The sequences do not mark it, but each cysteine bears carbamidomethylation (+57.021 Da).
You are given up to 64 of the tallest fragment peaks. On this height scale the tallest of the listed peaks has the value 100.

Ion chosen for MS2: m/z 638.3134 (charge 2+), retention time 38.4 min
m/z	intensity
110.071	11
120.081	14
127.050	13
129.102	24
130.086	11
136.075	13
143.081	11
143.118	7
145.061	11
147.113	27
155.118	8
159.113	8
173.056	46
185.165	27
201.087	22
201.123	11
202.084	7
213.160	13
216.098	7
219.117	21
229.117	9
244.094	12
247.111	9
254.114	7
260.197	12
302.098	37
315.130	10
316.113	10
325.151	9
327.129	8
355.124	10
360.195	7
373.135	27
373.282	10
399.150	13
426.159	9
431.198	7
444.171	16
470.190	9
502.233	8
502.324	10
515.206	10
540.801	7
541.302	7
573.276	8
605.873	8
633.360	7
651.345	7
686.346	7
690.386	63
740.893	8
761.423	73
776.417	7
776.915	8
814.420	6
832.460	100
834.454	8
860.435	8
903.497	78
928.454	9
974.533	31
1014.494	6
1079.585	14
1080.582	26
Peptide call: GDEAAAAGMELLK
Confidence: 0.99
Modified residues: none | Calculated mass: 1274.6177 Da | Precursor error: -4.2 ppm | Share of listed intensity explained: 62% | Backbone bonds with an ion: 11 of 12 | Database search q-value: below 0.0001
Assigned peaks:
m/z 129.102: y1-H2O
m/z 130.086: y1-NH3
m/z 143.081: internal-AA
m/z 145.061: a2
m/z 147.113: y1
m/z 173.056: b2
m/z 201.087: internal-EA
m/z 260.197: y2
m/z 302.098: b3
m/z 316.113: internal-DEA
m/z 355.124: b4-H2O
m/z 373.135: b4
m/z 373.282: y3
m/z 426.159: b5-H2O
m/z 431.198: internal-GMEL
m/z 444.171: b5
m/z 502.324: y4
m/z 515.206: b6
m/z 633.360: y5
m/z 690.386: y6
m/z 761.423: y7
m/z 832.460: y8
m/z 903.497: y9
m/z 974.533: y10

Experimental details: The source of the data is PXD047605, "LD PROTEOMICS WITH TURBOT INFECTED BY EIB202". organism=Scophthalmus maximus. Experimental condition: material: liver lipid droplets; time: 48 hours post-injection; treatment: PBS injection (control). The proteins were cleaved with trypsin. The instrument in this experiment was Q Exactive HF; ions were fragmented by HCD.